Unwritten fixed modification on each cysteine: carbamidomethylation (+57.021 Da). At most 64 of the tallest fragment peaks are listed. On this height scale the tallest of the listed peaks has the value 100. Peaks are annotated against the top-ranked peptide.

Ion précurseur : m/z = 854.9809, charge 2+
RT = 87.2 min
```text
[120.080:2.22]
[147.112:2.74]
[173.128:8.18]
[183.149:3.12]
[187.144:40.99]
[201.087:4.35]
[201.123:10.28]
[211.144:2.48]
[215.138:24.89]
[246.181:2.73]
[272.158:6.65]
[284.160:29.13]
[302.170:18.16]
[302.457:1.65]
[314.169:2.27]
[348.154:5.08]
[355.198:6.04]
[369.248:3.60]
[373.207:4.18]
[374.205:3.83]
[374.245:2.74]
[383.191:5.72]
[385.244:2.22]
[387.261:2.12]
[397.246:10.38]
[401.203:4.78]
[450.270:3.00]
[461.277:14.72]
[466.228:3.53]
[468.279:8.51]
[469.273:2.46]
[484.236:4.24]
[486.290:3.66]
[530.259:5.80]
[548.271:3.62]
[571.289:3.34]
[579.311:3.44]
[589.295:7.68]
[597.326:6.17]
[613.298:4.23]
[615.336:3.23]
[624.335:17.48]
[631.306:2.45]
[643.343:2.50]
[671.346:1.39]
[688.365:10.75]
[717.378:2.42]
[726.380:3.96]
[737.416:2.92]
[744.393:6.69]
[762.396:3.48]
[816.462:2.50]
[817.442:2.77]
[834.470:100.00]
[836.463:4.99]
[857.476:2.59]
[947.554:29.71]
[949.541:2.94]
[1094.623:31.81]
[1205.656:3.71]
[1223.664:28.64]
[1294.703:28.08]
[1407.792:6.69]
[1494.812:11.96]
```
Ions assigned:
- 147.11: y1
- 246.18: y2
- 461.28: y4
- 624.34: y5
- 737.42: y6
- 834.47: y7
- 947.55: y8
- 1094.62: y9
- 1223.66: y10
- 1294.70: y11
- 1407.79: y12
- 1494.81: y13
- 215.14: b2
- 302.17: b3
- 486.29: b5
- 615.34: b6
- 762.40: b7
- 816.46: y7-H2O
- 817.44: y7-NH3
- 1205.66: y10-H2O
- 284.16: b3-H2O
- 397.25: b4-H2O
- 468.28: b5-H2O
- 597.33: b6-H2O
- 744.39: b7-H2O
- 857.48: b8-H2O
- 187.14: a2
- 173.13: internal LS-CO
- 183.15: internal LP-CO
- 201.09: internal AE
- 201.12: internal LS
- 211.14: internal LP
- 272.16: internal SLA
- 314.17: internal LAE
- 348.15: internal AEF
- 374.21: internal PIY
- 385.24: internal LSLA
- 401.20: internal SLAE
- 589.30: internal PIYSQ
- 688.37: internal PIYSQV
- 120.08: F immonium
Proposed peptide: TLSLAEFLPIYSQVK (0.99)
Modifications: none; Chemical formula: C81H129N17O23; Explained intensity: 87%; Bond coverage: 12 of 14; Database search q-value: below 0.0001; Protein match: Myosin light chain alkali (A0A7M7HFB4); Taxon: Nasonia vitripennis; Observed mass: 1707.947 Da; Order not shown by the fragments: T1-L2, S12-Q13

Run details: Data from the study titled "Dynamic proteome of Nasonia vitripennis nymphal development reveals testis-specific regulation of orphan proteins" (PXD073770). Organism of origin: Nasonia vitripennis. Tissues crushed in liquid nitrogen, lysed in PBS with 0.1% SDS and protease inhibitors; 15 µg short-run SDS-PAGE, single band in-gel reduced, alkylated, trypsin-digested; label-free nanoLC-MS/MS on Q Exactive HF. For digestion, trypsin was used. The peptides were measured on Q Exactive HF.